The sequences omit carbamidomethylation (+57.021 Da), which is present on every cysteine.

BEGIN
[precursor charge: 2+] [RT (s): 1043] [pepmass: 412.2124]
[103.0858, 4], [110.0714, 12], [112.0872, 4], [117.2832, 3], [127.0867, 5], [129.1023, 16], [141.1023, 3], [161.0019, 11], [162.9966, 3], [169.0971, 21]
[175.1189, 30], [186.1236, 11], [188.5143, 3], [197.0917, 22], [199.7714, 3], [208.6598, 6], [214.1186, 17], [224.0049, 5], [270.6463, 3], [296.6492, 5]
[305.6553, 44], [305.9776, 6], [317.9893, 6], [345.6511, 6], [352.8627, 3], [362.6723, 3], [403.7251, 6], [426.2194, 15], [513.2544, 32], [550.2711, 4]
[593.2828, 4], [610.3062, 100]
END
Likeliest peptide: VNPSNHR [99%]
Modified residues: none | Formula: C33H54N14O11 | Calculated mass: 822.4096 Da | Precursor error: +0.7 ppm | Bond coverage: 5 of 6 | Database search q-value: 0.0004 | Protein: E3 ubiquitin-protein ligase NEDD4-like (NEDD4L, Q96PU5) | Residues: 82-88 | Observed mass: 822.410 Da
Peak annotations:
mz,ion
610.3062,y5
305.6553,y5 2+
513.2544,y4
175.1189,y1
197.0917,b2-NH3
214.1186,b2
426.2194,y3
110.0714,immonium H
186.1236,a2
296.6492,y5-H2O 2+
593.2828,y5-NH3
112.0872,immonium R-NH3
362.6723,y6 2+

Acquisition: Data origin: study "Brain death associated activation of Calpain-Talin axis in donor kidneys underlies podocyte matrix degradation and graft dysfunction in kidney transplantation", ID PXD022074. Sample organism: Homo sapiens. Sample details: run type: fraction series; material: kidney cortex biopsy, pooled; fraction: gel slice 07. Peptides were generated by digestion with trypsin. Data were collected on Q Exactive HF.